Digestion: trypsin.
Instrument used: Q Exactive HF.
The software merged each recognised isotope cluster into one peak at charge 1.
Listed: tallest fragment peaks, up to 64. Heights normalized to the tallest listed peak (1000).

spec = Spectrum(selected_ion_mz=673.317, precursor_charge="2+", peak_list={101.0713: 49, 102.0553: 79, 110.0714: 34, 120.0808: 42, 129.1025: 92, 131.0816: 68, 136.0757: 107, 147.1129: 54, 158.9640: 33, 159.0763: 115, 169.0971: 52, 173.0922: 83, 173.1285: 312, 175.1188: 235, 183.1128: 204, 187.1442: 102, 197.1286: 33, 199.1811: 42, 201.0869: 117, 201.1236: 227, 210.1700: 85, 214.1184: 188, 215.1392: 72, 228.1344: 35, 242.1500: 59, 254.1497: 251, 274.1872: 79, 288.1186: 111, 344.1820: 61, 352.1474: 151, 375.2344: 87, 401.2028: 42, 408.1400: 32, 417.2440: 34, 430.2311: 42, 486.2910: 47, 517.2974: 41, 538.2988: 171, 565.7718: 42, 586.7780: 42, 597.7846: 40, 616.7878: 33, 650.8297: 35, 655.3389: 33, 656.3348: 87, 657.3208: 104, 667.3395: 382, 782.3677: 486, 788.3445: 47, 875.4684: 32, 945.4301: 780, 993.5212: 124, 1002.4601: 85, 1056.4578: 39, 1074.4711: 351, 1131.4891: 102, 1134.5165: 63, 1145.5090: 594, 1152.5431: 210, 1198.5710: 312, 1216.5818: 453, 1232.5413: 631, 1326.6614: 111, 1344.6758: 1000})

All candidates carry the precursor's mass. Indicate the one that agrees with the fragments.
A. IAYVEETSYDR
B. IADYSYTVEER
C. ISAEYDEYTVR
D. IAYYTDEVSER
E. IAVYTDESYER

Candidate C. Matched b and y ions stand at 2 for A, 2 for B, 12 for C, 2 for D and 2 for E.

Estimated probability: 99%
Ions assigned: 102.0553 (imm(E)), 131.0816 (internal SA-28), 136.0757 (imm(Y)), 159.0763 (internal SA), 173.0922 (internal AE-28), 173.1285 (a2), 175.1188 (y1), 183.1128 (b2-18), 201.0869 (internal AE), 201.1236 (b2), 254.1497 (b3-18), 274.1872 (y2), 288.1186 (internal SAE), 375.2344 (y3), 401.2028 (b4), 408.1400 (internal EYD), 538.2988 (y4), 667.3395 (y5), 782.3677 (y6), 945.4301 (y7), 1056.4578 (y8-18), 1074.4711 (y8), 1145.5090 (y9), 1232.5413 (y10)